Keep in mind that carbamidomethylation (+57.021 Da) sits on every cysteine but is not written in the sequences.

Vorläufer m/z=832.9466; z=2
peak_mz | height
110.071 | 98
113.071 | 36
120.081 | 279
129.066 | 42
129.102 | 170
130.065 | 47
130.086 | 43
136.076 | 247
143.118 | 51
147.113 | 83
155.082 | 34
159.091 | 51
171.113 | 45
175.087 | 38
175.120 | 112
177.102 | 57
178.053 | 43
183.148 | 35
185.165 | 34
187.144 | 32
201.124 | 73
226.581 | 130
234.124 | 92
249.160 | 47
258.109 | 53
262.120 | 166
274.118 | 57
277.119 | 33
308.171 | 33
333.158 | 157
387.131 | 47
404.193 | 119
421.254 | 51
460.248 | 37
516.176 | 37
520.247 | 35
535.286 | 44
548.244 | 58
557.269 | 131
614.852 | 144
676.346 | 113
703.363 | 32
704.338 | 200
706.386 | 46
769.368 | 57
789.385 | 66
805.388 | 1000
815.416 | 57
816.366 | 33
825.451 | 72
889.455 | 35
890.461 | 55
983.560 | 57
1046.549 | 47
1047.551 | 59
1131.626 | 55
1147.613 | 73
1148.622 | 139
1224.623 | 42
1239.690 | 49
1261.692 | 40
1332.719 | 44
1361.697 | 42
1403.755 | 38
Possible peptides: no confident match
Measured neutral mass: 1663.879 Da

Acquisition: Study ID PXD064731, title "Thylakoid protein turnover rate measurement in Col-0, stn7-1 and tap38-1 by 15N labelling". Material from Arabidopsis thaliana was analysed. The study asks how state transitions affect thylakoid protein turnover in Arabidopsis. In vivo 15N labelling was used to measure turnover rates in wild type Col-0 and in stn7-1 and tap38-1 knockout mutants, which are locked in State I and State II respectively. Only two wild-type runs, at labelling time points T0 and T1, are present here. The sample: strain: Col-0; genotype: wild type; treatment: 15N metabolic labelling. Digest: trypsin. Instrument used: Orbitrap Exploris 240. Fragmentation used: HCD.